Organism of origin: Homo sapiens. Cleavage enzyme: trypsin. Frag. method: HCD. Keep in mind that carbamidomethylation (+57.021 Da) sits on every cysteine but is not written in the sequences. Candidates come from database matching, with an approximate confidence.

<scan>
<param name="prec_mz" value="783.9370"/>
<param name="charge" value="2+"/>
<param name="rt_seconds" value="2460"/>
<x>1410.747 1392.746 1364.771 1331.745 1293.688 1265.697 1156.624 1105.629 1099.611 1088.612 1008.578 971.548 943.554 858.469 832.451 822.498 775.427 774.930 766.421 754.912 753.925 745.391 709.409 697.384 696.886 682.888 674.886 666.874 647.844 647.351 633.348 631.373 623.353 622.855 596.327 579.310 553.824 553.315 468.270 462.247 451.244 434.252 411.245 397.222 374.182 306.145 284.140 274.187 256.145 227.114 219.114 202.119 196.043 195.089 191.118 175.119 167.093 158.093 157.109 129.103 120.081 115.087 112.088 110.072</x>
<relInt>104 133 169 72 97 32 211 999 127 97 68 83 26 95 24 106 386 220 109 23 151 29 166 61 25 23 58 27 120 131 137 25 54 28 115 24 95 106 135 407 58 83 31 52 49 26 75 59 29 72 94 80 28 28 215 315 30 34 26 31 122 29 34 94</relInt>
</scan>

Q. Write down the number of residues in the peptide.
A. Length: 13 residues.

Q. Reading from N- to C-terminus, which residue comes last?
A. Arginine (R).

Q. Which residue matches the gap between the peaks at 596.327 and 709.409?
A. The spacing comes out at 113.082. That corresponds to leucine or isoleucine (L/I), residue mass 113.084.

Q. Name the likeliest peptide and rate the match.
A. AFSRPWLLQGHVR
Chance of being right: 0.99

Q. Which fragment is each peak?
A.
- 1105.63: y9
- 462.25: b4
- 775.43: p-NH3^2
- 175.12: y1
- 774.93: p-H2O^2
- 191.12: a2
- 1156.62: b10
- 1364.77: a12
- 709.41: y6
- 468.27: y4
- 1392.75: b12
- 647.35: b11^2
- 1099.61: b9
- 120.08: Imm-F
- 596.33: y5
- 822.50: y7
- 553.32: y9^2
- 1088.61: y9-NH3
- 1293.69: b11
- 858.47: b7
- 110.07: Imm-H
- 219.11: b2
- 434.25: a4
- 971.55: b8
- 284.14: int. PW
- 1331.75: y11-NH3
- 1008.58: y8
- 274.19: y2
- 674.89: y11^2
- 451.24: y4-NH3
- 397.22: int. PWL
- 112.09: Imm-R-NH3
- 158.09: y1-NH3
- 1265.70: a11
- 411.25: y3
- 167.09: int. GH-CO
- 256.15: int. PW-CO
- 745.39: b6
- 622.86: y10-NH3^2
- 195.09: int. GH
- 943.55: a8
- 306.15: b3
- 157.11: y1-H2O
- 631.37: y10^2
- 696.89: b12^2
- 579.31: y5-NH3